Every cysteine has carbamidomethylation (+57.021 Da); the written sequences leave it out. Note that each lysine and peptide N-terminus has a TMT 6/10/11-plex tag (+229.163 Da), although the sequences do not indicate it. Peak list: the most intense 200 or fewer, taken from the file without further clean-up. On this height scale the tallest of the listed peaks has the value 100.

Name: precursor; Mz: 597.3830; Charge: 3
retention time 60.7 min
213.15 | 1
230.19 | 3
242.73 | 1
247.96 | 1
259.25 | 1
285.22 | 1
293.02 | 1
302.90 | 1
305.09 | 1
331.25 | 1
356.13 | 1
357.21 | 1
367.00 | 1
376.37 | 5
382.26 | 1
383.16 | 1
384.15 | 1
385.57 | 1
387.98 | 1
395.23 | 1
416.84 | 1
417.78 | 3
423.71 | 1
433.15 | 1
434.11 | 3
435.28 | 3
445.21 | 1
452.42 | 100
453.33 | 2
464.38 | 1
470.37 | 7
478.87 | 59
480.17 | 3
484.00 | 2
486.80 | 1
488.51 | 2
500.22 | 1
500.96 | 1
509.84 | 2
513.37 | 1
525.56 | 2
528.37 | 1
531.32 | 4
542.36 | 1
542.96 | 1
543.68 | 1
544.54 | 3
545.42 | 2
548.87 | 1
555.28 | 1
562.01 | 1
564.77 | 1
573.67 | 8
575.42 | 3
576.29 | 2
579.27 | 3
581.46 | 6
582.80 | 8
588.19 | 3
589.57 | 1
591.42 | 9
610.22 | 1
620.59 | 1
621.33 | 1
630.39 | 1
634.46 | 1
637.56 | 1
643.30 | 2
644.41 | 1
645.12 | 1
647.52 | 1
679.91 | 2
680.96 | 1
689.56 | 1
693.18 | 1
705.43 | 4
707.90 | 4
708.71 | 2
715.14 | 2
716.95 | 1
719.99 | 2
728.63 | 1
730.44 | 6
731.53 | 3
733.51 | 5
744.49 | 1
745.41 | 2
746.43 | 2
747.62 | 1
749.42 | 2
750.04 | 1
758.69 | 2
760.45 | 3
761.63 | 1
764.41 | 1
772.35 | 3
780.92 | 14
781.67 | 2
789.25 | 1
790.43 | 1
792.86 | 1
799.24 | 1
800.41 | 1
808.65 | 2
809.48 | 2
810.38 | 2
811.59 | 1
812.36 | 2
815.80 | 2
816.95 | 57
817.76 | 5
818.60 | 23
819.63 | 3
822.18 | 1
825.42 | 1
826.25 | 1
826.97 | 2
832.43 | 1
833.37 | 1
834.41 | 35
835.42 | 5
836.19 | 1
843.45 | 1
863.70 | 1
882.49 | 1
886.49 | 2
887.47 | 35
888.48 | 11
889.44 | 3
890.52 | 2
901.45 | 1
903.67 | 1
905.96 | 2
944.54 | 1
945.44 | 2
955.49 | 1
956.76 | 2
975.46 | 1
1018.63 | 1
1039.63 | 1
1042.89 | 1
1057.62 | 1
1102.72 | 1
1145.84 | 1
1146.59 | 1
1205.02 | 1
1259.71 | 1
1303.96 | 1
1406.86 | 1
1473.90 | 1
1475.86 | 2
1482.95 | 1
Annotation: 376.37 -> y1+ +K | 733.51 -> y2+ +K | 452.42 -> y4++ +GI | 730.44 -> y9++ | 531.32 -> b3+ +TTV | 772.35 -> b5+ +IQ | 887.47 -> b6+ +D | 707.90 -> b9++ +GIK | 435.28 -> b6-H2O++ | 591.42 -> precursor-H2O+++ | 888.48 -> b6+ 13C
Top candidate: TTVIQDGIKK
ID confidence: very high
Other contenders: none
Modified residues: only the fixed ones
Monoisotopic mass: 1789.1282 Da
Mass error: -0.6 ppm
Bonds covered: 6 of 9
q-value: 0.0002
Protein match: General transcription factor 3C polypeptide 1 (GTF3C1, Q12789)
Species: Homo sapiens
Observed mass: 1789.127 Da
Stretches of unproven order: T2-V3, I4-Q5, G7-I8

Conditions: Source organism: Homo sapiens. The sample: fraction: 17. The enzyme used for digestion was trypsin. Data were collected with CID fragmentation on Orbitrap Fusion Lumos. Fragment masses are of low resolution, good to about 0.5 m/z.